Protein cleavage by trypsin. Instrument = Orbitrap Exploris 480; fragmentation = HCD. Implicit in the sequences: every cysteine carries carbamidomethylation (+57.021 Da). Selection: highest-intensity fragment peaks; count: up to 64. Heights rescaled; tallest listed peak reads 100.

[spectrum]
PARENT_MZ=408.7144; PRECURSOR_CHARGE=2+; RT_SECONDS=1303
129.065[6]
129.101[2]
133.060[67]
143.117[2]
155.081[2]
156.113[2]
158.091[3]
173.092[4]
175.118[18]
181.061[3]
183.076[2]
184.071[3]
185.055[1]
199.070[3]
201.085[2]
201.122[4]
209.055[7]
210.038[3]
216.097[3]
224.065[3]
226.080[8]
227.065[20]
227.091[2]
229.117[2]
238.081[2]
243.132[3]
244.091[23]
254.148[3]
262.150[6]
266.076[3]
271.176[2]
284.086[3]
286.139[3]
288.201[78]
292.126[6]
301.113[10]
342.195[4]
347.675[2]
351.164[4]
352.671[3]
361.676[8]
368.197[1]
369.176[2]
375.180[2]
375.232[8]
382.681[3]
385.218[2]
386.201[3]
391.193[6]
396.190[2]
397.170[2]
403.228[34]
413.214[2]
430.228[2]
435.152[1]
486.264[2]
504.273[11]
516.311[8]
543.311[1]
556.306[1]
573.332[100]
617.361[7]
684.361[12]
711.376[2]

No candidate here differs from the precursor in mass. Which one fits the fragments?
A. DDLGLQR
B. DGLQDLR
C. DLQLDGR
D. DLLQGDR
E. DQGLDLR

Final answer: E, DQGLDLR. Matched b and y ion counts: 1 for A, 4 for B, 2 for C, 2 for D and 7 for E.

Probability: 95%
Annotated peaks: y1 +R 175.118 | y2 +L 288.201 | y3 +D 403.228 | y4 +L 516.311 | y5 +G 573.332 | b2 +DQ 244.091 | b3 +G 301.113 | y1-NH3 158.091 | y2-NH3 271.176 | y3-H2O 385.218 | y3-NH3 386.201 | y5-NH3 556.306 | y6-NH3 684.361 | y6-H2O^2+ 342.195 | b2-H2O 226.080 | b2-NH3 227.065 | b3-NH3 284.086 | b4-H2O 396.190 | b4-NH3 397.170 | a2 216.097 | int(LD-CO) 201.122 | int(LD) 229.117 | int(GLD) 286.139